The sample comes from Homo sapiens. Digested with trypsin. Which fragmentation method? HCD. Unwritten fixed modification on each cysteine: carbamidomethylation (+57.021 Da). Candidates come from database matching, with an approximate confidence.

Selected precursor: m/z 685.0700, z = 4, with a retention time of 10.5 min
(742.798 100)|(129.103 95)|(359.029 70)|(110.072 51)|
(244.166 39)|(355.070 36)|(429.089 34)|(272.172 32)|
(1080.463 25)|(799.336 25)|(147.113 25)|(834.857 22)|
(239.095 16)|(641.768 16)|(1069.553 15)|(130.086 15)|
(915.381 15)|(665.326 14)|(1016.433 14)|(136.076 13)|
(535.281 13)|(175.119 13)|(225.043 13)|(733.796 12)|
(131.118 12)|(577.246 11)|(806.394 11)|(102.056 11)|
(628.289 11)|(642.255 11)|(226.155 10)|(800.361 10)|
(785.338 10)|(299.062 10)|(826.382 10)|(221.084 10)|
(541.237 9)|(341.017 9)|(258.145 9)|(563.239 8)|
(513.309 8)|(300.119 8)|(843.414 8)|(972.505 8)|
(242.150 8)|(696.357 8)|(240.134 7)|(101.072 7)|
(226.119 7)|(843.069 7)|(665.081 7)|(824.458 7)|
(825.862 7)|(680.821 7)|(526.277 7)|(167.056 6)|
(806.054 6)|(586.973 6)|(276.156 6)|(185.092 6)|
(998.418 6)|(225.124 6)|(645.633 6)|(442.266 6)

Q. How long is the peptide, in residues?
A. Residues: 26.

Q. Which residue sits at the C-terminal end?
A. Lysine, written K.

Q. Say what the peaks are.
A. 147.113 = y1; 244.166 = y2; 442.266 = y4; 513.309 = y5; 972.505 = y9; 1069.553 = y10; 535.281 = y10^2+; 541.237 = b5; 915.381 = b9; 1016.433 = b10; 577.246 = b11^2+; 641.768 = b12^2+; 742.798 = b14^2+; 799.336 = b15^2+; 834.857 = b16^2+; 129.103 = y1-H2O; 130.086 = y1-NH3; 226.155 = y2-H2O; 526.277 = y10-H2O^2+; 998.418 = b10-H2O; 733.796 = b14-H2O^2+; 825.862 = b16-H2O^2+; 185.092 = int(PS); 240.134 = int(KE-H2O); 258.145 = int(KE); 300.119 = int(PSD); 101.072 = imm(Q); 102.056 = imm(E); 110.072 = imm(H)

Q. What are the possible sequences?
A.
  [Gln->pyro-Glu]-QRGSETGSETHESDLAPSDKEAPTPK, 99%

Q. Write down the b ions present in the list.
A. b5, b9, b10, b11, b12, b14, b15 and b16.

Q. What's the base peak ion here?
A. Assignment for m/z 742.798: b14^2+, i.e. the first 14 residues (QRGSETGSETHESD), charge 2+.

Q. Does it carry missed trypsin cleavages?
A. Yes; the enzyme missed 2, after R2 and K20.